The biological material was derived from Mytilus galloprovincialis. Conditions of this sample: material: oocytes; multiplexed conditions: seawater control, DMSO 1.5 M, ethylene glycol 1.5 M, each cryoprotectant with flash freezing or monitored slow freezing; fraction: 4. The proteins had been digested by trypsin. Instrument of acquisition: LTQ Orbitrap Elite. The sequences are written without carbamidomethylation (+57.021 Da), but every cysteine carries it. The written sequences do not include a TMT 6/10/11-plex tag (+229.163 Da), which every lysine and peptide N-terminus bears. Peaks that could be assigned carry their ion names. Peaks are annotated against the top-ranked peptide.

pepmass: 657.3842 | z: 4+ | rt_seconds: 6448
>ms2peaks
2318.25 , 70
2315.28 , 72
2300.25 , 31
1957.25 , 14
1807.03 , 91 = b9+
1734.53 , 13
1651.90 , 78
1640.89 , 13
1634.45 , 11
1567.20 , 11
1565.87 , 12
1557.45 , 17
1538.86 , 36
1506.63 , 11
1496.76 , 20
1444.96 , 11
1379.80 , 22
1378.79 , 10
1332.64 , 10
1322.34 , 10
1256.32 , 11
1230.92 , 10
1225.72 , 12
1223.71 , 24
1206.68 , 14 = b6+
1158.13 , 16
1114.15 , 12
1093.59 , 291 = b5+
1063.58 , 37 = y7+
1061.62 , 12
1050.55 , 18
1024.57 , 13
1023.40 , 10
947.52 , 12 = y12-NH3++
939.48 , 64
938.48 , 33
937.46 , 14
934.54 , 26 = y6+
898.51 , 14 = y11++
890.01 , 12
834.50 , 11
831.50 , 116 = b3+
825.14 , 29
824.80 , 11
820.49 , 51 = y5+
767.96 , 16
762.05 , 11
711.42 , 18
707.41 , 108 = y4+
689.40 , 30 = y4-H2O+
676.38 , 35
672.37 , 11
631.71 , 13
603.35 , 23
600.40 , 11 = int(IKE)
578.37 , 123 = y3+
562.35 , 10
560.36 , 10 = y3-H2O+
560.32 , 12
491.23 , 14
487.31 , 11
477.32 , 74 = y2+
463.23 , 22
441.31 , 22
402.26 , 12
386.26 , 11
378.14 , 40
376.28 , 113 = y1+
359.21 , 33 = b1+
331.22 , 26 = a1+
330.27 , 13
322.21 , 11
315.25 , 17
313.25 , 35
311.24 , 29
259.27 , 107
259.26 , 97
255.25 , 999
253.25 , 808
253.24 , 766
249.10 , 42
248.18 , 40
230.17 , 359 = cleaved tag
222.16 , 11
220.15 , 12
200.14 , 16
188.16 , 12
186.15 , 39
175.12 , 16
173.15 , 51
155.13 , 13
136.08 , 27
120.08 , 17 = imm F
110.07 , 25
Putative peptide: EKDFDIKENIETTK, probability 99%
Calculated monoisotopic mass: 2625.5037 Da; Intensity explained: 27%; Cleavages seen: 11 of 13; Order taken from the database: K2-D3, F4-D5